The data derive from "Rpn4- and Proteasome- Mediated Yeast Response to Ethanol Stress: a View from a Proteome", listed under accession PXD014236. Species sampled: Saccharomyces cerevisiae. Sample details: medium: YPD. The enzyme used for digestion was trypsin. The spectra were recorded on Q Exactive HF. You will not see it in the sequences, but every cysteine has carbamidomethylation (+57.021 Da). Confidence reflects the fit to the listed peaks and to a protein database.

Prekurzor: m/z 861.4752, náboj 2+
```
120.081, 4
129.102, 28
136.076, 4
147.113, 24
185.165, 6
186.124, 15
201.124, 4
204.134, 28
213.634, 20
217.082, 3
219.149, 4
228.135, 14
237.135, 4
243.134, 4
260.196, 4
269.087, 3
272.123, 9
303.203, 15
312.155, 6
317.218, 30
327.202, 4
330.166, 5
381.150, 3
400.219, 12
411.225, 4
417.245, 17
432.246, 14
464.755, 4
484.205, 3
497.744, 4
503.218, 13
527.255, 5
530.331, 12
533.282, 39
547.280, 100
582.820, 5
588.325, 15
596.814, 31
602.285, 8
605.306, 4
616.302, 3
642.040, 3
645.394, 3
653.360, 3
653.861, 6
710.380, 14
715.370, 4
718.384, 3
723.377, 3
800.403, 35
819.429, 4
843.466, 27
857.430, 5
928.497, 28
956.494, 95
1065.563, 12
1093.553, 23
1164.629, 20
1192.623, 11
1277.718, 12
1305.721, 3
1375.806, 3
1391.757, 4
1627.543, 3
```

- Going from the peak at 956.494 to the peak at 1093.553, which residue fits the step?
  The gap amounts to 137.059; the matching residue is histidine (H) at residue mass 137.059.

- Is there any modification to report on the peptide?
  Negative.

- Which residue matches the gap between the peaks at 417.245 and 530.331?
  The gap equals 113.086 and corresponds to leucine or isoleucine (L/I), which has a residue mass of 113.084.

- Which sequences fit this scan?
  1. VFNARPDGVHVINVGK (99%)

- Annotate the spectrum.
  147.113: y1
204.134: y2
303.203: y3
417.245: y4
530.331: y5
588.325: b5
800.403: b7
857.430: b8
956.494: b9
1093.553: b10
547.280: b10^2
1192.623: b11
596.814: b11^2
653.360: b12^2
710.380: b13^2
129.102: y1-18
186.124: y2-18
400.219: y4-17
219.149: a2
928.497: a9
1065.563: a10
1164.629: a11
228.135: int. IN
237.135: int. VH
272.123: int. DGV
327.202: int. VIN
605.306: int. PDGVHV
120.081: F immonium